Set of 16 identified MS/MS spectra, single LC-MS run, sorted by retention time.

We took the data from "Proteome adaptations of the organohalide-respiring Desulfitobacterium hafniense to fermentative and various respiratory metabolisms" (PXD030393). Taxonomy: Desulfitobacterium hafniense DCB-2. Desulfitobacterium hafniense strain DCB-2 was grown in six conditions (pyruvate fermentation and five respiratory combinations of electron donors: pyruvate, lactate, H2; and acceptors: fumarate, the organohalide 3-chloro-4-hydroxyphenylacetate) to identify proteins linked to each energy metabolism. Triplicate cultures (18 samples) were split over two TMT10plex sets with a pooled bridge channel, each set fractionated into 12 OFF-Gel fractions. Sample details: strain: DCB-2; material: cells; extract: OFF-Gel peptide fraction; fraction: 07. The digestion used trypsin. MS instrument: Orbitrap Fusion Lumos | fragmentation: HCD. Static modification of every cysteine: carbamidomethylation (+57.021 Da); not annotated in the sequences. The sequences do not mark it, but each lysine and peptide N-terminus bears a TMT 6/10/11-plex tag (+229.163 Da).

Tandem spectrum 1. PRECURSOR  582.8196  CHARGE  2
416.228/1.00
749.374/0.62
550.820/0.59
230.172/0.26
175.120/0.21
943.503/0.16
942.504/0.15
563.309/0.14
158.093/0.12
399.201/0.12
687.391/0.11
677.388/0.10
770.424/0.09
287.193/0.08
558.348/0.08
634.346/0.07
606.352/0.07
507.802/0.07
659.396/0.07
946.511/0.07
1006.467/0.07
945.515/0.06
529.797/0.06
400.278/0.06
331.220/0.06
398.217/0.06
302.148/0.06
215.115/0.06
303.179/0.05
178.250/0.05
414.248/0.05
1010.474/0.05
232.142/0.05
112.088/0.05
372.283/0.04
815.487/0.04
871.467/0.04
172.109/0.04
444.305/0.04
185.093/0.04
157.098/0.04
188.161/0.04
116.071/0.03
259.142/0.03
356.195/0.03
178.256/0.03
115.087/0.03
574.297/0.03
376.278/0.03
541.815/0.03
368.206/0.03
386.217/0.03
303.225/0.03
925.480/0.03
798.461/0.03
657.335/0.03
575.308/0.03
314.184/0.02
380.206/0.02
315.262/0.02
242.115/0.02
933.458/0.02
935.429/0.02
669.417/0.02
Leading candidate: TINEM[Oxidation]VGR
Match probability: 90%
Modified residues: oxidation on M5
Theoretical neutral mass: 1163.6171 Da
Taxon: Desulfitobacterium hafniense
Identified fragments:
  112.088 imm. R-NH3
  158.093 y1-NH3
  175.120 y1
  215.115 y2-NH3
  230.172 whole tag
  232.142 y2
  303.225 a1
  314.184 y3-NH3
  331.220 b1
  414.248 y4-CH4SO
  444.305 b2
  550.820 p-CH4SO++
  558.348 b3
  657.335 y6-CH4SO
  659.396 a4
  687.391 b4
  770.424 y7-CH4SO

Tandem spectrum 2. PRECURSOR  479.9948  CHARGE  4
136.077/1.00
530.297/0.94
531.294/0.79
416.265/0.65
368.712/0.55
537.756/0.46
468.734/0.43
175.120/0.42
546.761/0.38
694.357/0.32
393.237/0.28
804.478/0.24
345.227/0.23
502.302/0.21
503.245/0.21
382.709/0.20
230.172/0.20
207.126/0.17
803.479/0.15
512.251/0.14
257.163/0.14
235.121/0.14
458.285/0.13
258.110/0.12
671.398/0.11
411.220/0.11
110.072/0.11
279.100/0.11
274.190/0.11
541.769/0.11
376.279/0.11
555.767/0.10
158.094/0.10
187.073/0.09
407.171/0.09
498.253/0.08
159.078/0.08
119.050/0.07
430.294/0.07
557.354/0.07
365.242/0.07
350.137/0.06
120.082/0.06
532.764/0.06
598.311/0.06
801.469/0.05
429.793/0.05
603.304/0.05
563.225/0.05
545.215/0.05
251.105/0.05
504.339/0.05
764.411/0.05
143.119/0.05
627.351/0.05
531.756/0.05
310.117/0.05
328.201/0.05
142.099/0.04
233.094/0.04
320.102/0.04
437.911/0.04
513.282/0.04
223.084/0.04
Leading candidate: YHPHGDSSIYDAAVR
Match probability: 99%
Modified residues: only the fixed ones
Theoretical neutral mass: 1915.9380 Da
Taxon: Desulfitobacterium hafniense
Identified fragments:
  110.072 imm. H
  136.077 imm. Y
  158.094 y1-NH3
  159.078 DA-CO internal
  175.120 y1
  187.073 DA internal
  207.126 HP-CO internal
  230.172 whole tag
  235.121 HP internal
  251.105 YD-CO internal
  257.163 y2-NH3
  258.110 DAA internal
  274.190 y2
  279.100 YD internal
  310.117 HGD internal
  328.201 y3-NH3
  345.227 y3
  350.137 YDA internal
  365.242 a1
  382.709 b4++
  393.237 b1
  407.171 PHGD internal
  411.220 b5++
  416.265 y4
  468.734 b6++
  502.302 a2
  503.245 b7-H2O++
  512.251 b7++
  513.282 y5-H2O
  530.297 b2
  531.294 y5
  546.761 b8-H2O++
  555.767 b8++
  603.304 b9-H2O++
  627.351 b3
  694.357 y6
  764.411 b4

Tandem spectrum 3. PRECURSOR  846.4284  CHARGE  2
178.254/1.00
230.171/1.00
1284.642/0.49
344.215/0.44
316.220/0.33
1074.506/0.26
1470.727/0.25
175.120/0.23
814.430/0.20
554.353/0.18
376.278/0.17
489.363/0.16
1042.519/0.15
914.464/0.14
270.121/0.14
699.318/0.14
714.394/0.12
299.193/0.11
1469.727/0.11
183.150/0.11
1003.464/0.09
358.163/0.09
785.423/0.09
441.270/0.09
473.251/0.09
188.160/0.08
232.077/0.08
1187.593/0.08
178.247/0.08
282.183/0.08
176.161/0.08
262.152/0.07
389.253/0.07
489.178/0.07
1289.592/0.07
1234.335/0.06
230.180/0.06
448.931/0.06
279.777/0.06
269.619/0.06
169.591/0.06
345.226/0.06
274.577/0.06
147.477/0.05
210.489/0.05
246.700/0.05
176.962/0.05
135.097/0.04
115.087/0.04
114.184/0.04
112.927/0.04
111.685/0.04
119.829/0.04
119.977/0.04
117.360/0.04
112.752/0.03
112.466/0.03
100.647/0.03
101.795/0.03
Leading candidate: NPIACEQIAGM[Oxidation]SR
Match probability: 99%
Modified residues: oxidation on M11
Theoretical neutral mass: 1690.8334 Da
Taxon: Desulfitobacterium hafniense
Identified fragments:
  175.120 y1
  230.171 whole tag
  262.152 y2
  282.183 PIA internal
  316.220 a1
  344.215 b1
  441.270 b2
  473.251 y5-CH4SO
  489.178 ACEQ internal
  554.353 b3
  699.318 PIACEQ internal
  714.394 y7-CH4SO
  785.423 b5
  814.430 p-CH4SO++
  914.464 b6
  1003.464 y9-CH4SO
  1042.519 b7
  1074.506 y10-CH4SO
  1187.593 y11-CH4SO
  1284.642 y12-CH4SO

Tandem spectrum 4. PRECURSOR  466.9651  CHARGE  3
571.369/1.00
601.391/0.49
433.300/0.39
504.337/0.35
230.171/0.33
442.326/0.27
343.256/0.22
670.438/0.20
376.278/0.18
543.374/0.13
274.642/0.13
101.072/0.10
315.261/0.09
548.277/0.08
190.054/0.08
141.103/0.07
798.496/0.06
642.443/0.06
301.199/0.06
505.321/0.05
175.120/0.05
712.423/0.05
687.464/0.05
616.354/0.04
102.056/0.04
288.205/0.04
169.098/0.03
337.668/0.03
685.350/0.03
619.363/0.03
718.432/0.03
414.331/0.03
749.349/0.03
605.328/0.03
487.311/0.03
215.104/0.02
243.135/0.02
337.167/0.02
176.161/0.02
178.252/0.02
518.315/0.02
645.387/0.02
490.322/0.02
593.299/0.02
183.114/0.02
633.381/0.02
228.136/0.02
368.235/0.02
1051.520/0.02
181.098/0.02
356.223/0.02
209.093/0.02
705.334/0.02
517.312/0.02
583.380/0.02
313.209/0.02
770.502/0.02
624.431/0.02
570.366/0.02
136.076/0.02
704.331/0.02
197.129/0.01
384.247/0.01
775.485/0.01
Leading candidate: IVEVQPAGK
Match probability: 99%
Modified residues: only the fixed ones
Theoretical neutral mass: 1397.8648 Da
Taxon: Desulfitobacterium hafniense
Identified fragments:
  101.072 imm. Q
  102.056 imm. E
  141.103 PA-CO internal
  169.098 PA internal
  228.136 VQ internal
  230.171 whole tag
  301.199 y4++
  315.261 a1
  343.256 b1
  376.278 y1
  414.331 a2
  433.300 y2
  442.326 b2
  487.311 y3-NH3
  504.337 y3
  543.374 a3
  571.369 b3
  583.380 y4-H2O
  601.391 y4
  642.443 a4
  670.438 b4
  712.423 y5-NH3
  770.502 a5
  798.496 b5

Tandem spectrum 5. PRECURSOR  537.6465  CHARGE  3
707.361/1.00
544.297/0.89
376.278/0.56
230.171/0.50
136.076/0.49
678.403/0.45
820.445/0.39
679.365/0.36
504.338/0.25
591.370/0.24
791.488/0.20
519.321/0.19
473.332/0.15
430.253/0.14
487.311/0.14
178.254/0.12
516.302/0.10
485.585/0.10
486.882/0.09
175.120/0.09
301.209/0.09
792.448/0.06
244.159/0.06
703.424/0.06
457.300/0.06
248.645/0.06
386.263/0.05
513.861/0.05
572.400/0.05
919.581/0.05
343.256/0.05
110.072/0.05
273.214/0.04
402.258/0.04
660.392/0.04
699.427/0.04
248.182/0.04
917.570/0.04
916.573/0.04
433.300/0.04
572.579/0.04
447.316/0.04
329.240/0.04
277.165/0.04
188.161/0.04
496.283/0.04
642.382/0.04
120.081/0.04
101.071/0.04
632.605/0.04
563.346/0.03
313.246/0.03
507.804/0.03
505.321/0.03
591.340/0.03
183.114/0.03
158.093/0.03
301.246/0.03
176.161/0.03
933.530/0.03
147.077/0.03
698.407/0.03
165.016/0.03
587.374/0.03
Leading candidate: AENYLLSSQK
Match probability: 99%
Modified residues: only the fixed ones
Theoretical neutral mass: 1609.9081 Da
Taxon: Desulfitobacterium hafniense
Identified fragments:
  101.071 imm. Q
  136.076 imm. Y
  230.171 whole tag
  244.159 y2-NH3++
  273.214 a1
  301.209 b1
  376.278 y1
  402.258 a2
  430.253 b2
  487.311 y2-NH3
  504.338 y2
  516.302 a3
  544.297 b3
  591.340 y8++
  591.370 y3
  660.392 y4-H2O
  678.403 y4
  679.365 a4
  707.361 b4
  791.488 y5
  792.448 a5
  820.445 b5
  933.530 b6

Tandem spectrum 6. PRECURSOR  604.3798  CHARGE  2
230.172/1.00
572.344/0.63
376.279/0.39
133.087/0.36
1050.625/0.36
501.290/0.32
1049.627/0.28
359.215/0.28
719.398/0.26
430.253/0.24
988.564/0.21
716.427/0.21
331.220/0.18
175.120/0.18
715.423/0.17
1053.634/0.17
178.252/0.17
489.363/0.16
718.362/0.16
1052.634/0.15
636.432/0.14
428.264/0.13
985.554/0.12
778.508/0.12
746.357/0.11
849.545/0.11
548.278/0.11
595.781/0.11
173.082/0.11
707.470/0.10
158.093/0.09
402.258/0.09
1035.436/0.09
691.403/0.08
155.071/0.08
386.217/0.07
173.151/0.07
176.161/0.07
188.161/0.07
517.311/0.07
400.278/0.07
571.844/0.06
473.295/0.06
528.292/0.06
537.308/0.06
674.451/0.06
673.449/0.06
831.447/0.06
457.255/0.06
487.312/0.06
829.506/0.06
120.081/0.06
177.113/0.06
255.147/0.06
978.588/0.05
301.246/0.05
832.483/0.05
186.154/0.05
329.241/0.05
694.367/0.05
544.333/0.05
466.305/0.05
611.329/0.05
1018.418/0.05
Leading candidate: EAAAFLK
Match probability: 99%
Modified residues: only the fixed ones
Theoretical neutral mass: 1206.7378 Da
Taxon: Desulfitobacterium hafniense
Identified fragments:
  120.081 imm. F
  230.172 whole tag
  331.220 a1
  359.215 b1
  376.279 y1
  402.258 a2
  430.253 b2
  473.295 a3
  489.363 y2
  501.290 b3
  636.432 y3
  691.403 a5
  707.470 y4
  719.398 b5
  778.508 y5
  832.483 b6
  849.545 y6

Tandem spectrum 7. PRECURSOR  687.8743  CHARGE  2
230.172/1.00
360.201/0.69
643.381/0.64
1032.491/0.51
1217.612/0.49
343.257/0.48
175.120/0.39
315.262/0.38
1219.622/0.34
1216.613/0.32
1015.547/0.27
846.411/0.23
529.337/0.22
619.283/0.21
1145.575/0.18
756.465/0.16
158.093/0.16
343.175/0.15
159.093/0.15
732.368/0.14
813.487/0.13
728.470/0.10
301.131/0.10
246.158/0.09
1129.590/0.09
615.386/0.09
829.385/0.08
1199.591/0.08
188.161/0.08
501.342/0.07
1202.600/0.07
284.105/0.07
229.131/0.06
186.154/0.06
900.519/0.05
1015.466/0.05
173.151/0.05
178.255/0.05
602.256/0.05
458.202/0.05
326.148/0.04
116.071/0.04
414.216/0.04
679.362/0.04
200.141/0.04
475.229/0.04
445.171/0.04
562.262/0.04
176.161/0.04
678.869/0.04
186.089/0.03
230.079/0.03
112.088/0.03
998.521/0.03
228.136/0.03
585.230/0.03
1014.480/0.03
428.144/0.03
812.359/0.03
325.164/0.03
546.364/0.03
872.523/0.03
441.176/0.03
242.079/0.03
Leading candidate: LWNIGSDNAR
Match probability: 99%
Modified residues: only the fixed ones
Theoretical neutral mass: 1373.7255 Da
Taxon: Desulfitobacterium hafniense
Identified fragments:
  112.088 imm. R-NH3
  158.093 y1-NH3
  159.093 imm. W
  175.120 y1
  186.089 NA internal
  200.141 NI-CO internal
  228.136 NI internal
  229.131 y2-NH3
  230.079 DN internal
  230.172 whole tag
  246.158 y2
  301.131 WN internal
  315.262 a1
  343.175 y3-NH3
  343.257 b1
  360.201 y3
  414.216 WNI internal
  458.202 y4-NH3
  475.229 y4
  501.342 a2
  529.337 b2
  562.262 y5
  602.256 y6-NH3
  615.386 a3
  619.283 y6
  643.381 b3
  678.869 p-H2O++
  679.362 p-NH3++
  728.470 a4
  732.368 y7
  756.465 b4
  813.487 b5
  829.385 y8-NH3
  846.411 y8
  872.523 a6
  900.519 b6
  998.521 b7-NH3
  1014.480 y9-H2O
  1015.466 y9-NH3
  1015.547 b7
  1032.491 y9
  1129.590 b8

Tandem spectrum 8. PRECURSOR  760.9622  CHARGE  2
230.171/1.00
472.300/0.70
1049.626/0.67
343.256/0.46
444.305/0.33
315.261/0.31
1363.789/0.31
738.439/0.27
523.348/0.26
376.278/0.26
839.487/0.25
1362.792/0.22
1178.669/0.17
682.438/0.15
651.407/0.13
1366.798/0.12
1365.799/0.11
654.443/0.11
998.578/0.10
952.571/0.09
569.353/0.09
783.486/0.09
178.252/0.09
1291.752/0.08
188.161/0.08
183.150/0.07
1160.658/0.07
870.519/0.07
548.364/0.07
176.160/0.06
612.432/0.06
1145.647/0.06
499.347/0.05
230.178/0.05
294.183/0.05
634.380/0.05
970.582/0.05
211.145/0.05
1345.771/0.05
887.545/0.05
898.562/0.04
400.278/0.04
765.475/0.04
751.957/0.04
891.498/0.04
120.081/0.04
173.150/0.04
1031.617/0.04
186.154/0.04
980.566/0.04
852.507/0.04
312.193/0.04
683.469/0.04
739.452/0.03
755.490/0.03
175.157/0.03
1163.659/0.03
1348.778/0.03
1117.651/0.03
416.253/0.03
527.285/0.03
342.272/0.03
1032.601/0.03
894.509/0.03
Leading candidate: LEPLTSQFK
Match probability: 99%
Modified residues: only the fixed ones
Theoretical neutral mass: 1519.9016 Da
Taxon: Desulfitobacterium hafniense
Identified fragments:
  120.081 imm. F
  183.150 PL-CO internal
  211.145 PL internal
  230.171 whole tag
  294.183 PLT-H2O internal
  312.193 PLT internal
  315.261 a1
  343.256 b1
  376.278 y1
  444.305 a2
  472.300 b2
  523.348 y2
  527.285 PLTSQ internal
  569.353 b3
  634.380 y3-NH3
  651.407 y3
  654.443 a4
  682.438 b4
  738.439 y4
  751.957 p-H2O++
  755.490 a5
  765.475 b5-H2O
  783.486 b5
  839.487 y5
  852.507 b6-H2O
  870.519 b6
  952.571 y6
  970.582 a7
  980.566 b7-H2O
  998.578 b7
  1031.617 y7-H2O
  1032.601 y7-NH3
  1049.626 y7
  1117.651 a8
  1145.647 b8
  1160.658 y8-H2O
  1178.669 y8

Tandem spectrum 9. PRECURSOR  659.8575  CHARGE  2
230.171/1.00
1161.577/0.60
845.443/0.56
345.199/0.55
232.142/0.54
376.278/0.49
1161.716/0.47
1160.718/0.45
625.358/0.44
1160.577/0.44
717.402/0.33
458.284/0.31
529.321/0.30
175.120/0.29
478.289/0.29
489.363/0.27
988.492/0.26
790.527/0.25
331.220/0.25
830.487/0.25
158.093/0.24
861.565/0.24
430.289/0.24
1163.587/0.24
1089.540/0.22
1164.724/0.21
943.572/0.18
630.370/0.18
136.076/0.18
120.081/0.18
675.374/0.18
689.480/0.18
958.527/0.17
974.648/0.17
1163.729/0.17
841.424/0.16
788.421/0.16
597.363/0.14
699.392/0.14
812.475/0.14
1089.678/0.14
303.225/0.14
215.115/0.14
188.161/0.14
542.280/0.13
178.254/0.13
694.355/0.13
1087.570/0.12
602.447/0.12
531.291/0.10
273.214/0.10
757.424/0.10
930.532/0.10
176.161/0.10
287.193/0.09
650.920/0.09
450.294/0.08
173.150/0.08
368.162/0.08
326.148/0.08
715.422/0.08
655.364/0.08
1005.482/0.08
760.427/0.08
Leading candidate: TFFYGLEGR
Match probability: 99%
Modified residues: only the fixed ones
Theoretical neutral mass: 1317.6920 Da
Taxon: Desulfitobacterium hafniense
Identified fragments:
  120.081 imm. F
  136.076 imm. Y
  158.093 y1-NH3
  175.120 y1
  215.115 y2-NH3
  230.171 whole tag
  232.142 y2
  303.225 a1
  331.220 b1
  368.162 FYG internal
  450.294 a2
  478.289 b2
  531.291 y5
  597.363 a3
  625.358 b3
  694.355 y6
  760.427 a4
  788.421 b4
  841.424 y7
  845.443 b5
  930.532 a6
  958.527 b6
  988.492 y8
  1087.570 b7

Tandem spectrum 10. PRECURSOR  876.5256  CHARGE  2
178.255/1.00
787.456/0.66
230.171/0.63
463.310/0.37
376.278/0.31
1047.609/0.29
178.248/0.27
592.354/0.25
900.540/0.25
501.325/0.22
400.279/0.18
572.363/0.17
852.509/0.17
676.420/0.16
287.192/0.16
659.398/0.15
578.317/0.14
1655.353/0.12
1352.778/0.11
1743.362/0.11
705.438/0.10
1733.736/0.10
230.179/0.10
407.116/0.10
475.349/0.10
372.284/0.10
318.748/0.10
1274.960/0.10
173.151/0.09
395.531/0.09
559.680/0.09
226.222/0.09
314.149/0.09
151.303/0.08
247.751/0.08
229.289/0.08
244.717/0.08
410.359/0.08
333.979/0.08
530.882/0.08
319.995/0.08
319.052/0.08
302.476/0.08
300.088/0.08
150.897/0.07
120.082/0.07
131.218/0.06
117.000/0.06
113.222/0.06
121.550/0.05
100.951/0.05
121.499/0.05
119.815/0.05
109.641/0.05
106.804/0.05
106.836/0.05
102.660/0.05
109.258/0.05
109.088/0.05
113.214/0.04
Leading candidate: GLTASQIFLESK
Match probability: 99%
Modified residues: only the fixed ones
Theoretical neutral mass: 1751.0235 Da
Taxon: Desulfitobacterium hafniense
Identified fragments:
  120.082 imm. F
  230.171 whole tag
  287.192 b1
  372.284 a2
  376.278 y1
  400.279 b2
  463.310 y2
  501.325 b3
  572.363 b4
  592.354 y3
  659.398 b5
  705.438 y4
  787.456 b6
  852.509 y5
  900.540 b7
  1047.609 b8
  1352.778 y10

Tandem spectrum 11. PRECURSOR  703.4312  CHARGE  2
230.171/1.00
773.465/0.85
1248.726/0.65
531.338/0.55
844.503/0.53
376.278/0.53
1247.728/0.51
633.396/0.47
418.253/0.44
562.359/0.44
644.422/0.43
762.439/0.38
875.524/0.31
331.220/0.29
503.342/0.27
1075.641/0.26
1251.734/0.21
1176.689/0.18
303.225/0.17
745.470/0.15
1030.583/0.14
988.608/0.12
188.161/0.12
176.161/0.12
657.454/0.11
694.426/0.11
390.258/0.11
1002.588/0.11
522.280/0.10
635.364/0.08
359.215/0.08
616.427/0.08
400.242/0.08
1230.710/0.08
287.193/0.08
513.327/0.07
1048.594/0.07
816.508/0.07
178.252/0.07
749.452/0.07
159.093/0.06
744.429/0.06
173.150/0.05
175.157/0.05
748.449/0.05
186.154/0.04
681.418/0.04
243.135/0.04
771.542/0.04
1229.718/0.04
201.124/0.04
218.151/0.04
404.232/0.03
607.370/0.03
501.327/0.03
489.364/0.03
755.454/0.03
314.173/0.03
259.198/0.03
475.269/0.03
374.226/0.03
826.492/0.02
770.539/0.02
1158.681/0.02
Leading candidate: TSLLEAWK
Match probability: 99%
Modified residues: only the fixed ones
Theoretical neutral mass: 1404.8382 Da
Taxon: Desulfitobacterium hafniense
Identified fragments:
  159.093 imm. W
  201.124 SL internal
  230.171 whole tag
  243.135 LE internal
  303.225 a1
  314.173 LEA internal
  331.220 b1
  376.278 y1
  390.258 a2
  400.242 b2-H2O
  418.253 b2
  503.342 a3
  513.327 b3-H2O
  531.338 b3
  562.359 y2
  616.427 a4
  633.396 y3
  644.422 b4
  694.426 p-H2O++
  744.429 y4-H2O
  745.470 a5
  755.454 b5-H2O
  762.439 y4
  773.465 b5
  816.508 a6
  826.492 b6-H2O
  844.503 b6
  875.524 y5
  988.608 y6
  1002.588 a7
  1030.583 b7
  1075.641 y7

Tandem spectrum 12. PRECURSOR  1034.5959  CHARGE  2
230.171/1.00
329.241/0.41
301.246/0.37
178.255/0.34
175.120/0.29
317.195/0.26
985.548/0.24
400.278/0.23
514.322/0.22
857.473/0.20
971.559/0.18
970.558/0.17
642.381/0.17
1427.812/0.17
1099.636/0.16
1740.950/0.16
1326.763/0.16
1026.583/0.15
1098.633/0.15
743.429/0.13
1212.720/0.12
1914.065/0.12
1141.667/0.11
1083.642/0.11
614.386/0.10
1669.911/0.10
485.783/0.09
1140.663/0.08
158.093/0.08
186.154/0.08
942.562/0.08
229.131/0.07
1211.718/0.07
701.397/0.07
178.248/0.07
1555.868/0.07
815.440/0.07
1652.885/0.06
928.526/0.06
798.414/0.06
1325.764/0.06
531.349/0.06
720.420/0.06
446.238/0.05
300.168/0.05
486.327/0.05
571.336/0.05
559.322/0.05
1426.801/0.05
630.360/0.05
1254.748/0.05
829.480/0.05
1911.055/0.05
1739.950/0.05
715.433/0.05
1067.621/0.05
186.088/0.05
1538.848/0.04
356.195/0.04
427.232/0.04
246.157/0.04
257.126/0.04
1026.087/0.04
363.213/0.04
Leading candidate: VANQTNLLGLNAAIEAAR
Match probability: 99%
Modified residues: only the fixed ones
Theoretical neutral mass: 2067.1639 Da
Taxon: Desulfitobacterium hafniense
Identified fragments:
  158.093 y1-NH3
  175.120 y1
  186.088 AN internal
  229.131 y2-NH3
  230.171 whole tag
  246.157 y2
  257.126 NAA internal
  300.168 y3-NH3
  301.246 a1
  317.195 y3
  329.241 b1
  356.195 GLNA internal
  400.278 b2
  446.238 y4
  486.327 a3
  514.322 b3
  559.322 y5
  614.386 a4
  630.360 y6
  642.381 b4
  701.397 y7
  715.433 a5
  743.429 b5
  798.414 y8-NH3
  815.440 y8
  829.480 a6
  857.473 b6
  928.526 y9
  942.562 a7
  970.558 b7
  971.559 b7 13C
  985.548 y10
  1026.087 p-NH3++
  1083.642 b8
  1098.633 y11
  1099.636 y11 13C
  1140.663 b9
  1141.667 b9 13C
  1211.718 y12
  1325.764 y13
  1426.801 y14
  1739.950 y17

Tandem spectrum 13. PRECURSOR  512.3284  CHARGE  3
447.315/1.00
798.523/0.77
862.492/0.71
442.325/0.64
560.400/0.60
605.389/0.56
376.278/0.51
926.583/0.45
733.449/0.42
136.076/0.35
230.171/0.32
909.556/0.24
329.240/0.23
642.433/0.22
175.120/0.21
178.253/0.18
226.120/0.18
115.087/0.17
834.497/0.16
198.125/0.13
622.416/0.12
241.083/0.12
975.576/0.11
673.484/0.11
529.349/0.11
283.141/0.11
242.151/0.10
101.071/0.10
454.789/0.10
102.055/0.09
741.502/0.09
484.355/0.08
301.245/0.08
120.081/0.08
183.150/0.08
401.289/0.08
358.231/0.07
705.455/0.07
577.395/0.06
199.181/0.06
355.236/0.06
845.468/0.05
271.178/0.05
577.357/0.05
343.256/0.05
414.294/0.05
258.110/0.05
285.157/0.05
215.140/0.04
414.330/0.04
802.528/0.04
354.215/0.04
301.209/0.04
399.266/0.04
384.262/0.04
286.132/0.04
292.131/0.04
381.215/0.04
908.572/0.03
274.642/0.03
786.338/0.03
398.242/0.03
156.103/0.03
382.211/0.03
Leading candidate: VLYQELLAK
Match probability: 99%
Modified residues: only the fixed ones
Theoretical neutral mass: 1533.9536 Da
Taxon: Desulfitobacterium hafniense
Identified fragments:
  101.071 imm. Q
  102.055 imm. E
  136.076 imm. Y
  230.171 whole tag
  258.110 QE internal
  292.131 YQ internal
  301.245 a1
  329.240 b1
  376.278 y1
  414.330 a2
  442.325 b2
  447.315 y2
  560.400 y3
  577.395 a3
  605.389 b3
  673.484 y4
  705.455 a4
  733.449 b4
  802.528 y5
  834.497 a5
  845.468 b5-NH3
  862.492 b5
  975.576 b6

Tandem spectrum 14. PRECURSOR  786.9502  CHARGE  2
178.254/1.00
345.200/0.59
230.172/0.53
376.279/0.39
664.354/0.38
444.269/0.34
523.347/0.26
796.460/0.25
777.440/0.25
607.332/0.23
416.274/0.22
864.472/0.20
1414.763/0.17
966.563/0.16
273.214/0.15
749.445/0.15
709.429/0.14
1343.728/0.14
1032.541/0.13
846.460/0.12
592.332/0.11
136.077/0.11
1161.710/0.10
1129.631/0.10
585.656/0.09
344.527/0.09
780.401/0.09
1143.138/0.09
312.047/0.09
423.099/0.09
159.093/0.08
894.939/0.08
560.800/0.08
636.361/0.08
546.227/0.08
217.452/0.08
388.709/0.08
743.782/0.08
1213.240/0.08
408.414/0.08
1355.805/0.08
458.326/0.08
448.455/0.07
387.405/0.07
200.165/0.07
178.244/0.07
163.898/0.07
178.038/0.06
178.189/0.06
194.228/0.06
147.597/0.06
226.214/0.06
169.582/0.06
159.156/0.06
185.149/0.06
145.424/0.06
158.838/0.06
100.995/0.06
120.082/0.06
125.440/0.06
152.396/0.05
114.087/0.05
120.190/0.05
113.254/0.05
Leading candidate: DVYGISWFK
Match probability: 99%
Modified residues: only the fixed ones
Theoretical neutral mass: 1571.8754 Da
Taxon: Desulfitobacterium hafniense
Identified fragments:
  120.082 imm. F
  136.077 imm. Y
  159.093 imm. W
  230.172 whole tag
  345.200 b1
  376.279 y1
  416.274 a2
  444.269 b2
  523.347 y2
  607.332 b3
  636.361 a4
  664.354 b4
  709.429 y3
  749.445 a5
  777.440 b5
  796.460 y4
  846.460 b6-H2O
  864.472 b6
  966.563 y6
  1032.541 b7-H2O
  1129.631 y7

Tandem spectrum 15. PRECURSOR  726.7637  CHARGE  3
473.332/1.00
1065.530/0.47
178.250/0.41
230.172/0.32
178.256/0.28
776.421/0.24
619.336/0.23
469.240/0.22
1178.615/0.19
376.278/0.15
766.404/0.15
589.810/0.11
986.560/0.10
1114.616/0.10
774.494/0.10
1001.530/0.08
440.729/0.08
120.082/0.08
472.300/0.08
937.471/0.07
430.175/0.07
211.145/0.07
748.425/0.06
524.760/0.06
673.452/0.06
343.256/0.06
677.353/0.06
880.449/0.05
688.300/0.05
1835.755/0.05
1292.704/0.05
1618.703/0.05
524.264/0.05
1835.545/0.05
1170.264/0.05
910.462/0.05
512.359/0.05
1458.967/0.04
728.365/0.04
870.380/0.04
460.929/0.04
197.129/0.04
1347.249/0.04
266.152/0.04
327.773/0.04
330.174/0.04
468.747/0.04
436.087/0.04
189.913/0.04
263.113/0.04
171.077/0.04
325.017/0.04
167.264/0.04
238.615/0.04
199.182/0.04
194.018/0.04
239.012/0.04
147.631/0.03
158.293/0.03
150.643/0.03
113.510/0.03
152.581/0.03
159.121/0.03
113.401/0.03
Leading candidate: IEM[Oxidation]FNGQIILTSIPK
Match probability: 99%
Modified residues: oxidation on M3
Theoretical neutral mass: 2177.2536 Da
Taxon: Desulfitobacterium hafniense
Identified fragments:
  120.082 imm. F
  211.145 IP internal
  230.172 whole tag
  343.256 b1
  376.278 y1
  472.300 b2
  473.332 y2
  619.336 b3
  673.452 y4
  766.404 b4
  774.494 y5
  880.449 b5
  937.471 b6
  1001.530 b7-CH4SO
  1065.530 b7
  1114.616 b8-CH4SO
  1178.615 b8

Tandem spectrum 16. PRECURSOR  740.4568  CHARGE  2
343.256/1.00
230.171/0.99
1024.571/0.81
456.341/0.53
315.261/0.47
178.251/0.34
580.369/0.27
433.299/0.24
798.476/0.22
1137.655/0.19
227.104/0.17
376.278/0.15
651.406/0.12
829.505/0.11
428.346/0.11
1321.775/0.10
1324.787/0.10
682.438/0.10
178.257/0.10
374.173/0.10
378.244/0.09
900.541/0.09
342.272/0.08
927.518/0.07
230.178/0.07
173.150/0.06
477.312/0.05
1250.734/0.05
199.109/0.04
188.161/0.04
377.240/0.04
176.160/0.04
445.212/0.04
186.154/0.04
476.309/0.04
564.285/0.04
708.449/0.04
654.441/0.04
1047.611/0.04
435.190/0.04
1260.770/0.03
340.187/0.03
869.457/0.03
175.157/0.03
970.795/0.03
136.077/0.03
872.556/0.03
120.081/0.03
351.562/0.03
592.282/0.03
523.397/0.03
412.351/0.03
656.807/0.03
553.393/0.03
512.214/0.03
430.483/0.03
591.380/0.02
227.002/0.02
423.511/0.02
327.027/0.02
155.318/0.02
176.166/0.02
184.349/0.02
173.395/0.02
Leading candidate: LLPEFAFGK
Match probability: 99%
Modified residues: only the fixed ones
Theoretical neutral mass: 1478.8903 Da
Taxon: Desulfitobacterium hafniense
Identified fragments:
  120.081 imm. F
  199.109 PE-CO internal
  227.104 PE internal
  230.171 whole tag
  315.261 a1
  340.187 LPE internal
  343.256 b1
  374.173 PEF internal
  376.278 y1
  428.346 a2
  433.299 y2
  445.212 PEFA internal
  456.341 b2
  553.393 b3
  580.369 y3
  592.282 PEFAF internal
  651.406 y4
  654.441 a4
  682.438 b4
  798.476 y5
  829.505 b5
  900.541 b6
  927.518 y6
  1024.571 y7
  1047.611 b7
  1137.655 y8